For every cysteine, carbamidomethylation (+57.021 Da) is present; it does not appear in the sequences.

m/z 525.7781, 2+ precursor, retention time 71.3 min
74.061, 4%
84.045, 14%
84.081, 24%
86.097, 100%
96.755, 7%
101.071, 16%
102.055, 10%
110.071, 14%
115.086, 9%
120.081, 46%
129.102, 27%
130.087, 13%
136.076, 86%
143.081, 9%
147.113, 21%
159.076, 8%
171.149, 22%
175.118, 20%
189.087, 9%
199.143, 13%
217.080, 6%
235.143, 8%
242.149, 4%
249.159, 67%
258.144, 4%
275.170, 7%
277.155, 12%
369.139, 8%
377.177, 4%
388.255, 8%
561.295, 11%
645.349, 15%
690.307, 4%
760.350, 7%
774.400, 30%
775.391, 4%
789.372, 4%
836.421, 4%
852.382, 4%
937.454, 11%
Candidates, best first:
1) LYEEQLQK (almost certain, 99%)
Molecular formula: C47H75N11O16
Mass error: +2.2 ppm
Intensity explained: 68%
Cleavages seen: 6 of 7
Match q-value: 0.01
Observed mass: 1049.542 Da
Stretches of unproven order: E4-Q5
Explained peaks: 84.045 (Imm-E-H2O); 84.081 (Imm-K-NH3); 86.097 (Imm-L/I); 101.071 (Imm-Q); 102.055 (Imm-E); 129.102 (y(1)-H2O); 130.087 (y(1)-NH3); 136.076 (Imm-Y); 147.113 (y(1)); 242.149 (int QL); 249.159 (a(2)); 258.144 (y(2)-NH3); 275.170 (y(2)); 277.155 (b(2)); 388.255 (y(3)); 645.349 (y(5)); 774.400 (y(6)); 937.454 (y(7))

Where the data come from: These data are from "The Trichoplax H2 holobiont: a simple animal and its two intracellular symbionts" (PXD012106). organism=Trichoplax sp. H2. Recorded for this sample: material: whole animals. enzyme=trypsin. The instrument was Q Exactive, and the fragmentation method was HCD.